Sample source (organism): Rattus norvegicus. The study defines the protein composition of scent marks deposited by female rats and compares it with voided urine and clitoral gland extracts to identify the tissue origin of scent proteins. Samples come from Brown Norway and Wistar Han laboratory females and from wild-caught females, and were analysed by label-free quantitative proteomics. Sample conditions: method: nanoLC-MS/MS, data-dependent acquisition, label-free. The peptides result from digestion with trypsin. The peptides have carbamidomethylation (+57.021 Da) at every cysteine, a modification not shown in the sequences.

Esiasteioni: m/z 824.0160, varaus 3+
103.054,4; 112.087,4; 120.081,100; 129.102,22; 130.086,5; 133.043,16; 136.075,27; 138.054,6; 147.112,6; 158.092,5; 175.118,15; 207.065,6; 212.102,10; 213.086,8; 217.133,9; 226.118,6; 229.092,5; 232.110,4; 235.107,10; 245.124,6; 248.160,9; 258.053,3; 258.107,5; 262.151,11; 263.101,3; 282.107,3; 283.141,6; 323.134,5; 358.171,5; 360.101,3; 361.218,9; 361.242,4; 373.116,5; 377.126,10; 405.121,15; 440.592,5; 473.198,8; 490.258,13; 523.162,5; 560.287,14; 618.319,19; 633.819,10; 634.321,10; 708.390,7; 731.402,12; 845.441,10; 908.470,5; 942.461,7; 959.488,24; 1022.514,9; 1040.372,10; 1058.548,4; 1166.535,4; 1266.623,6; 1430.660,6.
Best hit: CN(-nh3)FYDNKDPDCVNNLQEVSR (toss-up) or CNFYDN(-nh3)KDPDCVNNLQEVSR (long shot)
The peaks do not settle the modification site.
Observed mass: 2469.026 Da
Explained peaks, taking the likeliest candidate: Imm-R-NH3 (112.087) | Imm-F (120.081) | a1 (133.043) | Imm-Y (136.075) | y1-NH3 (158.092) | y1 (175.118) | internal-DP (213.086) | internal-NN (229.092) | y2-NH3 (245.124) | b2 (258.053) | internal-QE (258.107) | y2 (262.151) | internal-DNK (358.171) | y3 (361.218) | internal-PDC (373.116) | a3 (377.126) | b3 (405.121) | internal-DNKD (473.198) | y4 (490.258) | y5 (618.319) | y6 (731.402) | y7 (845.441) | y8-NH3 (942.461) | y8 (959.488) | b8 (1040.372) | y9 (1058.548) | y12 (1430.660)